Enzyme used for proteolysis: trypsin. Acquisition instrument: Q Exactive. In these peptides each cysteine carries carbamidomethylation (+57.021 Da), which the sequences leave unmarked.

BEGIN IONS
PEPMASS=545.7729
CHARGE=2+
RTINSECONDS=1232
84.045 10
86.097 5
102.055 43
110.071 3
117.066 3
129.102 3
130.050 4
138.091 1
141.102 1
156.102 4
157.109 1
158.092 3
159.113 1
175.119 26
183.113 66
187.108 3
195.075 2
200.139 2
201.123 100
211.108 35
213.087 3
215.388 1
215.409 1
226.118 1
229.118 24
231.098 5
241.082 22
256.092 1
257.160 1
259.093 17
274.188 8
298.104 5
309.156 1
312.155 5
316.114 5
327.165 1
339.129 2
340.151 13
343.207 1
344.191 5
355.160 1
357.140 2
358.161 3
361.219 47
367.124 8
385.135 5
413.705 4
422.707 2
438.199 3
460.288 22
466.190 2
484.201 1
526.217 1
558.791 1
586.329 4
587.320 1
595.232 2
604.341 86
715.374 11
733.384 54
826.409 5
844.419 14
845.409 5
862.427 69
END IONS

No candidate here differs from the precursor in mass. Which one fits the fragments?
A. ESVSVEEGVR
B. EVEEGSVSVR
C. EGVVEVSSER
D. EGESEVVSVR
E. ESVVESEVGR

B, i.e. EVEEGSVSVR.

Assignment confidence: high
Interpreted peaks: 175.119 = y1; 274.188 = y2; 361.219 = y3; 460.288 = y4; 604.341 = y6; 733.384 = y7; 862.427 = y8; 229.118 = b2; 358.161 = b3; 157.109 = y1-H2O; 158.092 = y1-NH3; 257.160 = y2-NH3; 343.207 = y3-H2O; 344.191 = y3-NH3; 586.329 = y6-H2O; 587.320 = y6-NH3; 715.374 = y7-H2O; 844.419 = y8-H2O; 422.707 = y8-H2O(2+); 211.108 = b2-H2O; 340.151 = b3-H2O; 526.217 = b5-H2O; 102.055 = a1; 201.123 = a2; 159.113 = int SV-CO; 187.108 = int SV; 231.098 = int EE-CO; 241.082 = int EE-H2O; 259.093 = int EE; 298.104 = int EEG-H2O; 316.114 = int EEG; 84.045 = Imm-E-H2O